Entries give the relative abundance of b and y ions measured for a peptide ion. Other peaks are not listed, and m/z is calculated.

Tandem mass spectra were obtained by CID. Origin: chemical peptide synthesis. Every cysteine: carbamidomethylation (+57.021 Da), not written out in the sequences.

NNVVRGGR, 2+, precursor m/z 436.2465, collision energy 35
175.1190 13 y1
229.0931 12 b2
272.6693 3 y5(2+)
289.1619 11 y3
292.1692 2 b5(2+)
322.2036 6 y6(2+)
328.1616 11 b3
349.1906 2 b7(2+)
379.2250 6 y7(2+)
427.2299 100 b4
445.2630 2 y4
544.3314 5 y5
583.3311 6 b5
643.3998 3 y6
697.3740 6 b7

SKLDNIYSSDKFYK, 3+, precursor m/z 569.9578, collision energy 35
216.1343 4 b2
293.1734 3 y4(2+)
310.1761 1 y2
329.2183 2 b3
394.2029 2 y6(2+)
437.7189 5 y7(2+)
444.2453 3 b4
457.2445 4 y3
519.2505 4 y8(2+)
558.2882 12 b5
585.3395 3 y4
626.3144 1 b11(2+)
632.8140 6 y10(2+)
671.3723 12 b6
690.3275 24 y11(2+)
699.8486 2 b12(2+)
700.3665 4 y5
746.8696 100 y12(2+)
781.3803 6 b13(2+)
787.3985 7 y6
834.4356 3 b7
874.4305 16 y7
1037.4939 8 y8
1123.5266 2 b10

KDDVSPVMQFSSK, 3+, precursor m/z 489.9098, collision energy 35
234.1448 7 y2
244.1292 2 b2
273.1319 2 b5(2+)
298.6556 7 y5(2+)
321.1768 53 y3
359.1561 2 b3
364.1758 60 y6(2+)
371.1925 39 b7(2+)
413.7100 1 y7(2+)
436.7128 30 b8(2+)
458.2245 10 b4
462.2364 71 y8(2+)
468.2453 33 y4
500.7420 12 b9(2+)
505.7524 6 y9(2+)
545.2566 41 b5
574.2762 15 b10(2+)
596.3038 58 y5
612.8001 5 y11(2+)
617.7922 13 b11(2+)
642.3093 16 b6
661.3083 6 b12(2+)
670.3135 2 y12(2+)
727.3444 100 y6
741.3777 66 b7
826.4128 5 y7
872.4182 5 b8
923.4655 3 y8

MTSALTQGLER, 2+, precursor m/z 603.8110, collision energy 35
175.1190 2 y1
233.0954 9 b2
301.6665 6 y5(2+)
304.1616 12 y2
320.1275 1 b3
391.1646 7 b4
408.7323 3 y7(2+)
417.2456 5 y3
474.2671 41 y4
487.7669 15 y9(2+)
504.2487 19 b5
538.2908 6 y10(2+)
703.3734 100 y6
733.3549 12 b7
790.3763 7 b8
816.4574 43 y7
887.4945 14 y8
903.4604 7 b9
974.5266 46 y9
1032.5031 6 b10
1075.5742 6 y10

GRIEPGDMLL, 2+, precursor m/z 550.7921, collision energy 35
245.1860 4 y2
376.2264 1 y3
428.7027 6 b8(2+)
456.2565 15 b4
485.2448 100 b9(2+)
522.2813 1 y9(2+)
645.3276 14 y6
725.3577 3 b7
856.3982 13 b8
969.4822 6 b9

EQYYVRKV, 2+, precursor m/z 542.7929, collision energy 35
258.1085 20 b2
402.2823 50 y3
414.2423 30 y6(2+)
478.2716 40 y7(2+)
484.2534 90 b7(2+)
501.3507 60 y4
664.4141 70 y5
827.4774 100 y6

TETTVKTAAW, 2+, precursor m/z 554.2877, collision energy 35
205.0972 34 y1
231.0975 40 b2
276.1343 17 y2
332.1452 11 b3
433.1929 3 b4
439.2425 9 y8(2+)
448.2191 6 y4
452.2427 6 b9(2+)
503.7638 6 y9(2+)
532.2613 29 b5
576.3140 49 y5
675.3824 26 y6
761.4039 3 b7
776.4301 26 y7
832.4411 20 b8
877.4778 100 y8
903.4782 83 b9

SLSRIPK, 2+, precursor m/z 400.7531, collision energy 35
147.1128 4 y1
201.1234 14 b2
244.1656 29 y2
279.1739 3 b5(2+)
288.1554 4 b3
300.6950 10 y5(2+)
327.7003 23 b6(2+)
357.2496 15 y3
444.2565 12 b4
513.3508 5 y4
557.3406 67 b5
600.3828 100 y5
654.3933 4 b6

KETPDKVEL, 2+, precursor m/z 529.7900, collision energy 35
228.6263 19 b4(2+)
244.6576 2 y4(2+)
258.1448 26 b2
261.1445 11 y2
286.1397 1 b5(2+)
302.1711 2 y5(2+)
350.6974 6 y6(2+)
359.1925 41 b3
360.2129 16 y3
399.7214 12 b7(2+)
401.2213 3 y7(2+)
456.2453 9 b4
464.2427 100 b8(2+)
465.7426 8 y8(2+)
488.3079 22 y4
571.2722 27 b5
603.3348 4 y5
699.3672 32 b6
700.3876 67 y6
798.4356 52 b7
801.4352 79 y7
927.4782 10 b8
930.4778 55 y8

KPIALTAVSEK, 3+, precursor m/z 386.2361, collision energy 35
147.1128 4 y1
231.6316 25 y4(2+)
262.1837 8 b5(2+)
267.1501 38 y5(2+)
312.7076 50 b6(2+)
317.6740 62 y6(2+)
339.2391 83 b3
348.2262 29 b7(2+)
363.1874 79 y3
397.7604 25 b8(2+)
410.2762 17 b4
441.2764 8 b9(2+)
462.2558 100 y4
505.7977 54 b10(2+)
523.3602 38 b5
533.2930 46 y5
624.4079 25 b6
634.3406 17 y6
695.4450 17 b7

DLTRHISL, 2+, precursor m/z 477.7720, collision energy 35
219.1339 23 y2
229.1183 4 b2
312.1666 9 b5(2+)
330.1660 2 b3
332.2180 4 y3
363.7165 8 y6(2+)
368.7086 38 b6(2+)
412.2247 100 b7(2+)
420.2585 32 y7(2+)
469.2769 42 y4
486.2671 4 b4
623.3260 43 b5
625.3780 6 y5
726.4257 16 y6
736.4100 34 b6
823.4421 4 b7

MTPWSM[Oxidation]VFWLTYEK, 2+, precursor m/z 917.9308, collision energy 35
439.2187 2 y3
540.2664 3 y4
653.3505 3 y5
801.8867 100 y12(2+)
839.4298 3 y6
849.3633 1 b7
852.4105 2 y13(2+)
986.4982 4 y7
996.4318 1 b8
1085.5667 2 y8
1182.5111 1 b9
1232.6021 2 y9
1295.5951 2 b10
1319.6340 3 y10
1602.7661 2 y12

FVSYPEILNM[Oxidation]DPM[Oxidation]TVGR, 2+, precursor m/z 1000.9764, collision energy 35
331.2088 3 y3
334.1761 2 b3
432.2565 4 y4
469.7072 3 y8(2+)
497.2395 2 b4
639.8127 2 y11(2+)
676.3447 52 y6
723.3348 2 b6
752.8604 100 y13(2+)
791.3716 21 y7
834.3920 44 y14(2+)
836.4189 8 b7
877.9080 25 y15(2+)
938.4070 14 y8
949.5029 7 b8
1052.4500 50 y9
1063.5459 3 b9
1165.5341 43 y10
1210.5813 6 b10
1278.6180 13 y11
1325.6083 19 b11
1407.6606 3 y12
1504.7134 52 y13
1569.6964 2 b13
1670.7440 2 b14
1754.8088 5 y15
1769.8125 26 b15
1826.8340 1 b16